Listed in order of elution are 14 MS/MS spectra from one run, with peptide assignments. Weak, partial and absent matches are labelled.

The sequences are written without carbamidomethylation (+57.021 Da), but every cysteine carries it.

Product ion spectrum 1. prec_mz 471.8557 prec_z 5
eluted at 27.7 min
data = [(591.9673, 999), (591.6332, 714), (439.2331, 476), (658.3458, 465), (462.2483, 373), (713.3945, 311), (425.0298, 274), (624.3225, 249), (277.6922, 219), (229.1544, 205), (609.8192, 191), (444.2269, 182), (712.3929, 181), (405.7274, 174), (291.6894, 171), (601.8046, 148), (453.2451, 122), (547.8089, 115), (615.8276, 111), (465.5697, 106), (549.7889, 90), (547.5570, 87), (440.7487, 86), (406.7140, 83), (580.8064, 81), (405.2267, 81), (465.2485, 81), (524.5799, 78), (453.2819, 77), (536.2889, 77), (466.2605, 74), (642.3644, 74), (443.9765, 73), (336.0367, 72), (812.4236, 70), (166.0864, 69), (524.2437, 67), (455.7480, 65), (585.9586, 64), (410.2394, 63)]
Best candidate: none found
Observed mass: 2354.242 Da

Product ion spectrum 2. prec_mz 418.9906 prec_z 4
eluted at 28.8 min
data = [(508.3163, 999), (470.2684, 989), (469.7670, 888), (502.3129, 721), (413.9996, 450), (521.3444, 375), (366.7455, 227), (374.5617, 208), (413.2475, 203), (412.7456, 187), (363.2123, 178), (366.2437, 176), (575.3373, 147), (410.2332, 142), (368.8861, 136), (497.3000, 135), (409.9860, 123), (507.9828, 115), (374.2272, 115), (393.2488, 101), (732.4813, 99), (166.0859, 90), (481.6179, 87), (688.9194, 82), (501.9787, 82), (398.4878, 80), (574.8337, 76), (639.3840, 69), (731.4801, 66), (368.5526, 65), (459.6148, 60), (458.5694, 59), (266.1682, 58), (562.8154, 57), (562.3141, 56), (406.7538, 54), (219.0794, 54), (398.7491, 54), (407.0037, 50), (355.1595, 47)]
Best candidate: no reliable match
Observed mass: 1671.933 Da

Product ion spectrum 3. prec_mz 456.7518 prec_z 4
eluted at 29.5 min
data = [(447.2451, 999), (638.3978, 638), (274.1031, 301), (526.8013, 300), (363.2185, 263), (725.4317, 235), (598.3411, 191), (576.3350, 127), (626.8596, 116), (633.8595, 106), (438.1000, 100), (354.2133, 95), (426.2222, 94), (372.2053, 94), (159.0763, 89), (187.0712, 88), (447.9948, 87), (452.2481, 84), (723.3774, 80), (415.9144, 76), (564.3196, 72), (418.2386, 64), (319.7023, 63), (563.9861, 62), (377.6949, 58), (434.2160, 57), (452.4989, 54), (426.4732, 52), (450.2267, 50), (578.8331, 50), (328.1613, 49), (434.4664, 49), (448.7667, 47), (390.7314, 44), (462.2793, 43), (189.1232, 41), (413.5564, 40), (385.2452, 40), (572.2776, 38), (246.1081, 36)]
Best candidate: AGRGTETVEQITRRLH (0.90)
Mods: none | Bonds covered: 4 of 15 | Protein: Guanylate kinase 1 (CHLRE_09g394102v5, A0A2K3DEF1) | Protein positions: 175-190 | Observed mass: 1822.978 Da
Marked peaks: 462.2793 y7²⁺; 526.8013 y8²⁺; 576.3350 y9²⁺; 626.8596 y10²⁺; 418.2386 y10³⁺; 572.2776 b6; 328.1613 b7-H2O²⁺; 377.6949 b8-H2O²⁺; 452.2481 parent-H2O⁴⁺; 452.4989 parent-NH3⁴⁺

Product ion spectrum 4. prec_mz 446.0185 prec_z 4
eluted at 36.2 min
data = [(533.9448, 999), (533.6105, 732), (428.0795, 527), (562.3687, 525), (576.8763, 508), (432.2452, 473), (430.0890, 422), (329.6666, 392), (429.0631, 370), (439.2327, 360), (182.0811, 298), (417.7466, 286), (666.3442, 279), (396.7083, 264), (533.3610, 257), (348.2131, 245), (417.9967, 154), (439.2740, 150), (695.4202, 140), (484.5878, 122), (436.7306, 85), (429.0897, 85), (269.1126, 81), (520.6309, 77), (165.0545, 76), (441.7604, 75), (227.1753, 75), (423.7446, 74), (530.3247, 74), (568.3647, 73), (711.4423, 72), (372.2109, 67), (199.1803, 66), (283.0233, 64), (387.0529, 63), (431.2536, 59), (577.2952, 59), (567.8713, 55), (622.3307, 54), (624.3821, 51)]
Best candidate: RTERDPIERVKRLL (0.60)
Observed mass: 1780.045 Da
Marked peaks: 562.3687 y9²⁺; 329.6666 b5²⁺; 227.1753 y2-H2O; 441.7604 parent-NH3⁴⁺

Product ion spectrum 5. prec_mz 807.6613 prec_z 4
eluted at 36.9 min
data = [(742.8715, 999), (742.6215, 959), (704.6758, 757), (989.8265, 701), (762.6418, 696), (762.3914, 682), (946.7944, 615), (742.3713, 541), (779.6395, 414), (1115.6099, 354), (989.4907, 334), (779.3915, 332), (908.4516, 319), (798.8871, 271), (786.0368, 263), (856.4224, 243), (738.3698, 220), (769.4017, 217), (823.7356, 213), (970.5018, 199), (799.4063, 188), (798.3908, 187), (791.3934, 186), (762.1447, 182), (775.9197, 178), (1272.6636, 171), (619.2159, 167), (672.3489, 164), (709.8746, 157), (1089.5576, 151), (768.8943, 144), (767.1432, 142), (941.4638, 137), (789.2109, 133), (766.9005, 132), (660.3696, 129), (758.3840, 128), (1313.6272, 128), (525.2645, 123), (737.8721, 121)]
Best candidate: IFKDGVVLGADTRSTSGSTVADKNCSKIHY selected as M+1 (0.60)
Observed mass: 3226.616 Da (M+1 peak)
Marked peaks: 525.2645 y8²⁺; 704.6758 y19³⁺; 856.4224 y24³⁺; 908.4516 y26³⁺; 946.7944 y27³⁺; 989.4907 y28³⁺; 742.3713 y28⁴⁺; 660.3696 b6; 1115.6099 b11; 1089.5576 b22²⁺; 769.4017 b23³⁺; 742.6215 y28⁴⁺ iso1; 742.8715 y28⁴⁺ iso2; 989.8265 y28³⁺ iso1

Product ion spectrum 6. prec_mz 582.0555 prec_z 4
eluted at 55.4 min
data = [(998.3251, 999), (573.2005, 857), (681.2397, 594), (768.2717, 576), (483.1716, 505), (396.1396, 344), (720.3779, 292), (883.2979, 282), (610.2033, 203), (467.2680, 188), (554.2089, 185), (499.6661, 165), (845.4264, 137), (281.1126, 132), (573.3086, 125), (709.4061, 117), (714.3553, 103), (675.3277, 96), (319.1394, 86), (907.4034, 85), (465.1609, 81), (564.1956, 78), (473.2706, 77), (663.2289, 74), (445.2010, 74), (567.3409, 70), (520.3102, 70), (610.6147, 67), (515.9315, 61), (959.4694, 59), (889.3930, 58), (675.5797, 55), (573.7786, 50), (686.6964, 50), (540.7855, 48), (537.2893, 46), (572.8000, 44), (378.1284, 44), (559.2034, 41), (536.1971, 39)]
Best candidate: VRLREHALGGAVSAPAEVEDTF selected as M+1 (0.60)
Observed mass: 2324.193 Da (M+1 peak)
Marked peaks: 907.4034 y8; 709.4061 b14²⁺; 473.2706 b14³⁺; 686.6964 b20³⁺; 720.3779 b21³⁺; 889.3930 y8-H2O

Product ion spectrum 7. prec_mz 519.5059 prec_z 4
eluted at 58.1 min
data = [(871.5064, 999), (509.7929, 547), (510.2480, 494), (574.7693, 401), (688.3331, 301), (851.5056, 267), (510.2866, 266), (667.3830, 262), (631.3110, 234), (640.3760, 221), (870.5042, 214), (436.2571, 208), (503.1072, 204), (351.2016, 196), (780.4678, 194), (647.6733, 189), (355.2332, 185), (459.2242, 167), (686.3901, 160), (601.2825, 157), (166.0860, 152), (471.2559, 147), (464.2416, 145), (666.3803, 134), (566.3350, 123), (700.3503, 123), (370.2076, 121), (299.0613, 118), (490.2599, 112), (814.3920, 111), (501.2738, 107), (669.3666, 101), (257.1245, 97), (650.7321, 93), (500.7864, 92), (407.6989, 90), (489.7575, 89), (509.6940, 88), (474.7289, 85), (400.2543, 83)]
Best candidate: KLDEDVNLEAISRDTHGY (0.90)
Mods: none | Bonds covered: 6 of 17 | Protein: Uncharacterized protein (CHLRE_06g269950v5, A8HW56) | Protein positions: 396-413 | Observed mass: 2073.994 Da
Marked peaks: 474.7289 y8²⁺; 510.2480 y9²⁺; 574.7693 y10²⁺; 631.3110 y11²⁺; 688.3331 y12²⁺; 459.2242 y12³⁺; 601.2825 b5; 700.3503 b6; 814.3920 b7; 407.6989 b7²⁺; 464.2416 b8²⁺

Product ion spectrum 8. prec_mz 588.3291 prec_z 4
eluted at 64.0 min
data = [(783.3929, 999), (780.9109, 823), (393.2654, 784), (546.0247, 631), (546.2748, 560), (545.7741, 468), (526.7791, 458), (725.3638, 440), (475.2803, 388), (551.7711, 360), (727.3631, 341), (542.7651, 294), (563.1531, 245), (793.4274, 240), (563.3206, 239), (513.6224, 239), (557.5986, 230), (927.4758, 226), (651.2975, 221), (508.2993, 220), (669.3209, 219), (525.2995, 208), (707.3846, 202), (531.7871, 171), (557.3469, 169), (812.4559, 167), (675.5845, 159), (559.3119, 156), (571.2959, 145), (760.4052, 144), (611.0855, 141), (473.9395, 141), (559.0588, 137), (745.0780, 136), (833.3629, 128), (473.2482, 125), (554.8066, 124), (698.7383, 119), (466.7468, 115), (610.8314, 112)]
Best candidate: AADVKIVDDSHISVDGKQIKIV (0.60)
Observed mass: 2349.287 Da
Marked peaks: 393.2654 y7²⁺; 475.2803 y13³⁺; 513.6224 y14³⁺; 812.4559 b8; 927.4758 b9; 783.3929 b15²⁺; 707.3846 b20³⁺; 745.0780 b21³⁺

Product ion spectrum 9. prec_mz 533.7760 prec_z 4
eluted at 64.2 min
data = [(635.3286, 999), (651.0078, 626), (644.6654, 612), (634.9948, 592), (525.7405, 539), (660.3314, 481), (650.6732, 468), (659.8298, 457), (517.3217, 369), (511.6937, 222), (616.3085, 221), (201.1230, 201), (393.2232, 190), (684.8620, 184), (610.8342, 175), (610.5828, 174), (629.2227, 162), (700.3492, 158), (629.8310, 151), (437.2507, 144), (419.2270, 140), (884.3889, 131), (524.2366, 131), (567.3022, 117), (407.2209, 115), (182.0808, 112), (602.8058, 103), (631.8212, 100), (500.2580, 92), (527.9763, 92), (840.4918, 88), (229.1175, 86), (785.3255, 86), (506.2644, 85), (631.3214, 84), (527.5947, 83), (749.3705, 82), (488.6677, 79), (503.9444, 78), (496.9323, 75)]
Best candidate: DILKDDLGGPRSTFPHTVY selected as M+1 (0.90)
Mods: none | Bonds covered: 8 of 18 | Protein: Glutamate-rich WD repeat-containing protein 1 (CHLRE_17g724850v5, A0A2K3CQJ9) | Protein positions: 76-94 | Observed mass: 2131.075 Da (M+1 peak)
Marked peaks: 182.0808 y1; 616.3085 y5; 602.8058 y10²⁺; 631.3214 y11²⁺; 659.8298 y12²⁺; 634.9948 y17³⁺; 229.1175 b2; 700.3492 b6; 407.2209 b7²⁺; 684.8620 b13²⁺; 650.6732 b18³⁺; 201.1230 a2; 631.8212 y11²⁺ iso1; 635.3286 y17³⁺ iso1; 651.0078 b18³⁺ iso1; 660.3314 y12²⁺ iso1

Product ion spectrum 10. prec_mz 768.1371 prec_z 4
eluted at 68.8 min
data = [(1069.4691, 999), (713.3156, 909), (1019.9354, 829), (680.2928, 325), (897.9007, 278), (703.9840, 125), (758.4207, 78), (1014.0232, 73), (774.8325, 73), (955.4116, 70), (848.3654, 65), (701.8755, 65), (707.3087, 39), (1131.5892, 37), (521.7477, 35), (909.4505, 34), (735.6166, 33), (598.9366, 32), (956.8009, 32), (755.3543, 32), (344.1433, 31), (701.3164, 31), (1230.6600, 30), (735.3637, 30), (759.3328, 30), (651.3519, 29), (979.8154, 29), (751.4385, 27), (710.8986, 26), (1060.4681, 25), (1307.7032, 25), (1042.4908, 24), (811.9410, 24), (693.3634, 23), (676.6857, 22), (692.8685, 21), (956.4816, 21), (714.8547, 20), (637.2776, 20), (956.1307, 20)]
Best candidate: KRANDDNDIPIIEARSTDKPGEDPFAAL selected as M+1 (0.60)
Observed mass: 3068.519 Da (M+1 peak)
Marked peaks: 1014.0232 y19²⁺; 1042.4908 b9; 521.7477 b9²⁺; 956.1307 b26³⁺; 979.8154 b27³⁺; 956.4816 y18-H2O²⁺

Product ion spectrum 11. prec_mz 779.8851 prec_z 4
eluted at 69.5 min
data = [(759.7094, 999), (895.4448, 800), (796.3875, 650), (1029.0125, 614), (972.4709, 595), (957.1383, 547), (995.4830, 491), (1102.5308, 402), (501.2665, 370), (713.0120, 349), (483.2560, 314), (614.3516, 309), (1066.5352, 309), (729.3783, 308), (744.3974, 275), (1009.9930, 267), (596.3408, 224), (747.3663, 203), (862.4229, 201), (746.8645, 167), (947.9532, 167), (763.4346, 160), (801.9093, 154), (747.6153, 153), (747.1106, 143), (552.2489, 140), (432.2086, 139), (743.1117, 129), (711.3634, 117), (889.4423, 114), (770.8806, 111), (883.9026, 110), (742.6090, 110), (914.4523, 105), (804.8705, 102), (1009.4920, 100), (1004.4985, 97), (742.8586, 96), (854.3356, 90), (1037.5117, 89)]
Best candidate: ELVDAARSEEEVKAAAERGEVM[Oxidation]PTVGQDL selected as M+1 (0.80)
Observed mass: 3115.511 Da (M+1 peak)
Marked peaks: 432.2086 y4; 729.3783 y7; 796.3875 b22³⁺; 862.4229 b24³⁺; 895.4448 b25³⁺; 914.4523 b26³⁺; 957.1383 b27³⁺; 995.4830 b28³⁺; 711.3634 y7-H2O; 483.2560 internal PTVGQ

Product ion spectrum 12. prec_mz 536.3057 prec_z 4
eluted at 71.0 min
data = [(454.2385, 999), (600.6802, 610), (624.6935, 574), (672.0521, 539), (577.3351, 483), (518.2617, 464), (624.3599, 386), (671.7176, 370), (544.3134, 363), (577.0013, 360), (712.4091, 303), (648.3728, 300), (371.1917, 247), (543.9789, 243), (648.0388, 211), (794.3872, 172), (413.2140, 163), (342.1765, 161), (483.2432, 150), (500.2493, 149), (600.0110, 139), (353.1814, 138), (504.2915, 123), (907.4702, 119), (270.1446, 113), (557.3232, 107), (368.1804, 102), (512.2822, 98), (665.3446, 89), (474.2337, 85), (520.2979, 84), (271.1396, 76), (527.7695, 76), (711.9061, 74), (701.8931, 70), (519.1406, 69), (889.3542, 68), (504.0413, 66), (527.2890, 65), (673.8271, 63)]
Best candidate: GAAAAAVFPDVSRGKIVAVRW selected as M+1 (0.75)
Observed mass: 2141.194 Da (M+1 peak)
Marked peaks: 543.9789 y14³⁺; 577.0013 y15³⁺; 600.6802 y16³⁺; 624.3599 y17³⁺; 648.0388 y18³⁺; 671.7176 y19³⁺; 504.0413 y19⁴⁺; 271.1396 b4; 342.1765 b5; 413.2140 b6; 512.2822 b7; 504.2915 y19⁴⁺ iso1; 544.3134 y14³⁺ iso1; 577.3351 y15³⁺ iso1; 624.6935 y17³⁺ iso1; 648.3728 y18³⁺ iso1; 672.0521 y19³⁺ iso1

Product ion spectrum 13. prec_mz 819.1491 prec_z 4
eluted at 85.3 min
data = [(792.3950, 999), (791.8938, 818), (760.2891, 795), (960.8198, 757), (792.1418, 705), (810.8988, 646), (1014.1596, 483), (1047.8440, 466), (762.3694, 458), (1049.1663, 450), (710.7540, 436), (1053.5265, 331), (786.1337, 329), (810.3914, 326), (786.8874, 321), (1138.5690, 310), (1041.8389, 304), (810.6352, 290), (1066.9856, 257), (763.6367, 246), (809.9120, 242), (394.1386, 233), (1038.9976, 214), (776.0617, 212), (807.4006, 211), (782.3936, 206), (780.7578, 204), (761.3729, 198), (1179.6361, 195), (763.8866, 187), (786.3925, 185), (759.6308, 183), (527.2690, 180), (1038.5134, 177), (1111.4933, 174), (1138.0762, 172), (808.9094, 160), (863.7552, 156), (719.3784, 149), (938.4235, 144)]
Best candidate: KELGEELKDVGSIVIAHVDCTTDRDVCTN (0.45)
Observed mass: 3272.567 Da
Marked peaks: 394.1386 y3; 938.4235 y16²⁺; 1066.9856 y19²⁺; 1049.1663 y28³⁺; 960.8198 b26³⁺; 1014.1596 b27³⁺; 1047.8440 b28³⁺; 782.3936 b7-NH3; 1138.5690 b21-H2O²⁺

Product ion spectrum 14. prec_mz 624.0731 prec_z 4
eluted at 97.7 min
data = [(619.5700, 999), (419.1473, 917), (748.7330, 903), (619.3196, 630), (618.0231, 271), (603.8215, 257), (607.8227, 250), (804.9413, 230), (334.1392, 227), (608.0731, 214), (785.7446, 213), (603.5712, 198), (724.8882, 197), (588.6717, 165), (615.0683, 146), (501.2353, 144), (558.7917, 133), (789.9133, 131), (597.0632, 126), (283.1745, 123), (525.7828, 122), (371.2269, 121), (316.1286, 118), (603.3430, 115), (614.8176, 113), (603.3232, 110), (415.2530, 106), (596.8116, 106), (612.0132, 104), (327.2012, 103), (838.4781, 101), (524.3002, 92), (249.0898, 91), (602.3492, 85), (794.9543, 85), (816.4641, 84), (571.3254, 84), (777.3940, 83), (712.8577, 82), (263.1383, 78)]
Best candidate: M[Oxidation]TPEQAKLEGLIDEIIRGKGDY selected as M+1 (0.50)
Observed mass: 2492.263 Da (M+1 peak)
Marked peaks: 525.7828 y9²⁺; 724.8882 y13²⁺; 748.7330 y20³⁺; 249.0898 b2; 712.8577 b13-H2O²⁺; 777.3940 b14-H2O²⁺; 607.8227 parent-CH4SO⁴⁺; 619.3196 parent-H2O⁴⁺; 619.5700 parent-NH3⁴⁺; 371.2269 internal KLE; 608.0731 parent-CH4SO⁴⁺ iso1

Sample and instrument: Taxonomy: Chlamydomonas reinhardtii. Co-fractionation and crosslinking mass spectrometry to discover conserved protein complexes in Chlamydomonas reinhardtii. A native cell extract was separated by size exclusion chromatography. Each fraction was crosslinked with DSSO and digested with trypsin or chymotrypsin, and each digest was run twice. Digestion enzyme: chymotrypsin. MS2 spectra: CID, acquired on Orbitrap Fusion Lumos.